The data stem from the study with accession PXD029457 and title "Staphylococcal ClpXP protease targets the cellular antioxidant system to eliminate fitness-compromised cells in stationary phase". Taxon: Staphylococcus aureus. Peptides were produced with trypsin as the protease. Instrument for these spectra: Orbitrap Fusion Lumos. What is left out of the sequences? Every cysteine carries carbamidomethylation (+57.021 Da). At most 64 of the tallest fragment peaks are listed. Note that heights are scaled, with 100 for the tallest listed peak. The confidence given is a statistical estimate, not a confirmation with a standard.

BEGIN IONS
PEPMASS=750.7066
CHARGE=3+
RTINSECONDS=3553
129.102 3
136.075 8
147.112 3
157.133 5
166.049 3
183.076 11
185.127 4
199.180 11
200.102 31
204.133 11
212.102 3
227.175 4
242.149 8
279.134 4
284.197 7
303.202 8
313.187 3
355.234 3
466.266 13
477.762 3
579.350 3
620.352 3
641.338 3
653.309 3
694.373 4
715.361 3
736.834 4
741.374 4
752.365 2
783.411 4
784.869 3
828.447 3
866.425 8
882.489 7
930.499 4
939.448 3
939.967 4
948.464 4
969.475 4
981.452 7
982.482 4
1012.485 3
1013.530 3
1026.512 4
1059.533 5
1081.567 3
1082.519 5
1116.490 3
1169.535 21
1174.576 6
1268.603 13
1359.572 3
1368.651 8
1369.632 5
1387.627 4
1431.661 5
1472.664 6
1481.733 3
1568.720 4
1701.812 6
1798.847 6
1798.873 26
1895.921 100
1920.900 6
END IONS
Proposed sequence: AQIQLQHYVSTDGDDIYVGK (near certain)
Formula: C99H152N26O34; Monoisotopic mass: 2249.0964 Da; Precursor error: +0.7 ppm; Matched intensity: 37%; Precursor neutral mass: 2249.098 Da; Order taken from the database: A1-Q2, Q4-Q6, S10-T11, G13-D14
Assignments: y1-H2O+ at 129.102, immonium Y at 136.075, y1+ at 147.112, b2-NH3+ at 183.076, b2+ at 200.102, y2+ at 204.133, y3+ at 303.202, b3+ at 313.187, int IQL at 355.234, y4+ at 466.266, y5+ at 579.350, y6+ at 694.373, y14++ at 784.869, y8+ at 866.425, y17++ at 969.475, y9+ at 981.452, b9+ at 1081.567, y11+ at 1169.535, y12+ at 1268.603, y13+ at 1431.661, y14+ at 1568.720, y17-NH3+ at 1920.900